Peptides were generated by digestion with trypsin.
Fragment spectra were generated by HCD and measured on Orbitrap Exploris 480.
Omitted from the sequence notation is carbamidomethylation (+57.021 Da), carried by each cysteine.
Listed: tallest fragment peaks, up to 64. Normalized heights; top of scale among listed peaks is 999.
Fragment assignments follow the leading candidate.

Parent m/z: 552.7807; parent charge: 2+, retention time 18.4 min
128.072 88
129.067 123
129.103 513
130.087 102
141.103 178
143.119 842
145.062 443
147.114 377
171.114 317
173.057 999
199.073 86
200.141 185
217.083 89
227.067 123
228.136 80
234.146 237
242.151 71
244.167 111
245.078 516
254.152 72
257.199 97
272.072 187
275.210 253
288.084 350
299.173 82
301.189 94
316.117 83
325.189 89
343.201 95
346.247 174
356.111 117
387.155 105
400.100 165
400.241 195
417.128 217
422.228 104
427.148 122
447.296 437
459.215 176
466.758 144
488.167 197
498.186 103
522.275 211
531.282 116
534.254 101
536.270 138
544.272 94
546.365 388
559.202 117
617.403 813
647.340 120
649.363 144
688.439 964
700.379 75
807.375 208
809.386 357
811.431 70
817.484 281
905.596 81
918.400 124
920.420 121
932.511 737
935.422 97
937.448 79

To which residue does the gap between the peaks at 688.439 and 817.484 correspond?
Observed 129.045, residue mass 129.043, matched to glutamate (E).

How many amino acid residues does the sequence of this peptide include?
Residues: 10.

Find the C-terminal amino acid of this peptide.
K (lysine).

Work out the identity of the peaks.
- 147.114: y1 +K
- 275.210: y2 +K
- 346.247: y3 +A
- 447.296: y4 +T
- 546.365: y5 +V
- 617.403: y6 +A
- 688.439: y7 +A
- 817.484: y8 +E
- 932.511: y9 +D
- 466.758: y9(2+)
- 173.057: b1 +(carb)-E
- 288.084: b2 +D
- 417.128: b3 +E
- 488.167: b4 +A
- 559.202: b5 +A
- 129.103: y1-H2O
- 130.087: y1-NH3
- 257.199: y2-H2O
- 400.241: y8-H2O(2+)
- 145.062: a1
- 544.272: parent-NH3(2+)
- 143.119: int. AV-CO
- 171.114: int. AV
- 200.141: int. AK
- 217.083: int. DE-CO
- 227.067: int. DE-H2O
- 242.151: int. AAV
- 245.078: int. DE
- 301.189: int. TAK
- 316.117: int. DEA
- 343.201: int. AAVT
- 387.155: int. DEAA

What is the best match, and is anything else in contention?
#1 (carb)-EDEAAVTAKK: fairly high, 90%